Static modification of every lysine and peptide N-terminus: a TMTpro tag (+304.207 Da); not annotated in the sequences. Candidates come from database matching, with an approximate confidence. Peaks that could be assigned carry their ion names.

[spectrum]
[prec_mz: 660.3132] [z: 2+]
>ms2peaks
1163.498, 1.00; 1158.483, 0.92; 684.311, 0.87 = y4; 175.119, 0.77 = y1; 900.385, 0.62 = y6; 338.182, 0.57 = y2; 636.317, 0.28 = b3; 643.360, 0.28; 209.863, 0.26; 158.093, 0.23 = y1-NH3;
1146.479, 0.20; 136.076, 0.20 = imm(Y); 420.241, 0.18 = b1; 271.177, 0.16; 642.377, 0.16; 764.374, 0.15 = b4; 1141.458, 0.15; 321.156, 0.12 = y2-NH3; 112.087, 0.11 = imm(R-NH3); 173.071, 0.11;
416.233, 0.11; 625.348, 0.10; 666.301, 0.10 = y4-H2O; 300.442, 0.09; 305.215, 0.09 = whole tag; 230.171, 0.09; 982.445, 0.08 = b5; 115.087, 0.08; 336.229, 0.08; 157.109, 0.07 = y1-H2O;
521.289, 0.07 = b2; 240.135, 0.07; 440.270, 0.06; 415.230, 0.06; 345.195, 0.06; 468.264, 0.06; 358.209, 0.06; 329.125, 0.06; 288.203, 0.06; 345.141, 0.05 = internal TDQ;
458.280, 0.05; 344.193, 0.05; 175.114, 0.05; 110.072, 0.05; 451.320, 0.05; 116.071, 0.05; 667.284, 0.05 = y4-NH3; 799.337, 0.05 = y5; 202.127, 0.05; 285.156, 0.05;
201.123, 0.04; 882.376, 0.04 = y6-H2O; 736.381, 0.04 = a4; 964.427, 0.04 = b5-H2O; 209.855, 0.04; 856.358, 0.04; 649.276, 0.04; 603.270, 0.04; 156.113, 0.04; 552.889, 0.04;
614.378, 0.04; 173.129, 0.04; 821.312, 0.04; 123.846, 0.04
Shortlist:
- DTDQW[Dioxidation]YR (0.90)
Chemical formula: C51[13C]7H83N13[15N]2O20
Precursor error: +0.3 ppm
Explained intensity: 48%
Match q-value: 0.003
Precursor neutral mass: 1318.612 Da
Order not fixed by the main ion series: none

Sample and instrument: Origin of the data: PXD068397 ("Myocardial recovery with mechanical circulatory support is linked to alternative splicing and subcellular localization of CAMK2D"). Origin (species): Homo sapiens. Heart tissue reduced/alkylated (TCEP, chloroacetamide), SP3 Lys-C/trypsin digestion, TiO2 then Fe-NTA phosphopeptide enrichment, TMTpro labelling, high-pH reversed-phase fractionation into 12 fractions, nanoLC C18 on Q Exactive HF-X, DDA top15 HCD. Enzyme: trypsin. Mass spectrometer: Q Exactive HF-X. Peaks come from MaxQuant's processed lists, in which most multiply charged fragments are given as 1+.